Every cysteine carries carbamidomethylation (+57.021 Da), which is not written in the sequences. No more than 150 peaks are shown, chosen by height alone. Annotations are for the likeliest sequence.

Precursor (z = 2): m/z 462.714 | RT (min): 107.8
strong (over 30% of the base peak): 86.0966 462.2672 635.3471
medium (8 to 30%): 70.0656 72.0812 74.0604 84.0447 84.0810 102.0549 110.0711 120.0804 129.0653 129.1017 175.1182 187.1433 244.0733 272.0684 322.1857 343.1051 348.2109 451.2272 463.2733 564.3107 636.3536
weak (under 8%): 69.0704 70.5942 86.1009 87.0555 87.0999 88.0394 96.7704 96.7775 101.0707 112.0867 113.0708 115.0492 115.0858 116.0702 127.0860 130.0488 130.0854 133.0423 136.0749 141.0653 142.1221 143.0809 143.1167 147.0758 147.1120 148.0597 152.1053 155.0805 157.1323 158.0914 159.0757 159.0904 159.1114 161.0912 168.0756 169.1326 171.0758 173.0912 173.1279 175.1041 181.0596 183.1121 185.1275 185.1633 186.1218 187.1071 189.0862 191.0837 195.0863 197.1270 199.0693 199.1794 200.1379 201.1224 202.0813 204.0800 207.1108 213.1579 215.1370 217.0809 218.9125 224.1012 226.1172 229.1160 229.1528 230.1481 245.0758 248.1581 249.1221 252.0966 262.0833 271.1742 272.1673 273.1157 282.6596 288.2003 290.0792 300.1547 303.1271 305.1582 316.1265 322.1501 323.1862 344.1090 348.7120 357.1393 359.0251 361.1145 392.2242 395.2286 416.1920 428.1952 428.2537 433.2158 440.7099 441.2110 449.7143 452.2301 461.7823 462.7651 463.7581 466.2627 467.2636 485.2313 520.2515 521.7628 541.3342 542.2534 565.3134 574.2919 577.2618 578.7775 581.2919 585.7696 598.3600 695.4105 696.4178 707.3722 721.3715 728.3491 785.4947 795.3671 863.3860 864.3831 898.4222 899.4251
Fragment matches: y1 (175.12); y2 (322.19); y3 (451.23); y4 (564.31); y4^2 (282.66); y5 (635.35); b2 (290.08); b3 (361.11); y1-NH3 (158.09); y2-NH3 (305.16); y3-H2O (433.22); b2-H2O (272.07); b3-H2O (343.11); a1 (102.05); a2 (262.08); AI-CO internal (157.13); AI internal (185.13); immonium E-H2O (84.04); immonium L/I (86.10); immonium R-NH3 (112.09); immonium F (120.08); immonium C(cam) (133.04); immonium L/I iso1 (87.10); y2 iso1 (323.19); b3-H2O iso1 (344.11); y3 iso1 (452.23); y4 iso1 (565.31); y5 iso1 (636.35)
Shortlist: {"ECAIEFR": 0.99}
PTMs: only the fixed ones
Calculated mass: 923.4171 Da
Backbone bonds with an ion: 5 of 6
Neutral mass: 923.413 Da

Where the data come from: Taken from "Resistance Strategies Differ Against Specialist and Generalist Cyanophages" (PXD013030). Sample conditions: organism: Synechococcus; treatment: cyanophage infection. The proteins underwent trypsin digestion. Which instrument and fragmentation? Q Exactive and HCD.